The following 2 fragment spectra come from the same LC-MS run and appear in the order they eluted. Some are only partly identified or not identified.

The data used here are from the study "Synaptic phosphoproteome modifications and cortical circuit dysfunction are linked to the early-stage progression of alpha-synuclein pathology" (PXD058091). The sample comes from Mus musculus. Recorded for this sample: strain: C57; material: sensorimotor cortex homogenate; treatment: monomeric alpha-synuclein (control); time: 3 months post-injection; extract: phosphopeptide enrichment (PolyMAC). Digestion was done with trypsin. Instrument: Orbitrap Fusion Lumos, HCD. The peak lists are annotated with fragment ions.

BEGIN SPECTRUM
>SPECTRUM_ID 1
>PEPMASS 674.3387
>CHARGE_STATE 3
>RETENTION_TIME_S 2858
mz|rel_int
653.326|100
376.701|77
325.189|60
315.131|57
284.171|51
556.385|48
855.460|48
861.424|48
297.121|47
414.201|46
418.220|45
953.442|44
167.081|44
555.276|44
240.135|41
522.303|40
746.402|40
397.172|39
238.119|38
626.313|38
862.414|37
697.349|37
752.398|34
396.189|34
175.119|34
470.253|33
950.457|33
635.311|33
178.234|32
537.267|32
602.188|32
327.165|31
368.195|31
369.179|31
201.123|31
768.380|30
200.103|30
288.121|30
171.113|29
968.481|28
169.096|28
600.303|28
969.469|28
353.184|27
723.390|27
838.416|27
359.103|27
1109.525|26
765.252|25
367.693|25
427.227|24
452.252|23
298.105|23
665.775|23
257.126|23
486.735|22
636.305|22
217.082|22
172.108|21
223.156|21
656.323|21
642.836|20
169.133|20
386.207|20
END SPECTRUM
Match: no reliable match

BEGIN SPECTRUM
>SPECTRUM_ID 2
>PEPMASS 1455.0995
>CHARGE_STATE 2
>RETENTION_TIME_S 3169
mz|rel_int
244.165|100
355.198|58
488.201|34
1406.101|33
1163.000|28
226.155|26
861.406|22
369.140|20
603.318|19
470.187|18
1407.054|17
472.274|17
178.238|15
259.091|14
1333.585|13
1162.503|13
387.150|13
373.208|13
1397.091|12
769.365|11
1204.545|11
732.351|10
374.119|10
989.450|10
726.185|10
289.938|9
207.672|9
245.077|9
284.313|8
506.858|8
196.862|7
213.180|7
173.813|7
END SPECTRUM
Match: unidentified